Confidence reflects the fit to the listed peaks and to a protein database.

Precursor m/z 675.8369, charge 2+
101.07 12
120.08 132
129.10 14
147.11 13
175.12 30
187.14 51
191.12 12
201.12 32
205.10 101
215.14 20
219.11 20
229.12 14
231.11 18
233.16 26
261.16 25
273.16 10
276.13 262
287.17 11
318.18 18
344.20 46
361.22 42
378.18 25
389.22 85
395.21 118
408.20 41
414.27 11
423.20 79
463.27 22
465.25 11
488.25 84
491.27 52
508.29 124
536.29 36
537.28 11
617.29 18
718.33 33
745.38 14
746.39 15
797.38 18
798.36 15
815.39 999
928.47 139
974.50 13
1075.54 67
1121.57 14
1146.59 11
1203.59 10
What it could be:
1. FGAFLPTEPSER: very strong
Mods: none
Elemental formula: C62H91N15O19
Calculated monoisotopic mass: 1349.6616 Da
Mass error: -1.7 ppm
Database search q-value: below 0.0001
Order not shown by the fragments: P9-E11
Annotation: 120.08 (imm. F), 175.12 (y1), 191.12 (int AF-CO), 205.10 (b2), 219.11 (int AF), 233.16 (int FL-CO), 261.16 (int FL), 276.13 (b3), 389.22 (int GAFL), 395.21 (a4), 408.20 (y7^2), 423.20 (b4), 488.25 (y4), 508.29 (a5), 536.29 (b5), 617.29 (y5), 718.33 (y6), 797.38 (y7-H2O), 798.36 (y7-NH3), 815.39 (y7), 928.47 (y8), 1075.54 (y9), 1146.59 (y10), 1203.59 (y11)

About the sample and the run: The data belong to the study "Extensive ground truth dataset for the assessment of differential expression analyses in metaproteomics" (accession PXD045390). Proteins were cut into peptides with trypsin. Fragmentation: HCD; instrument: Orbitrap Exploris 480.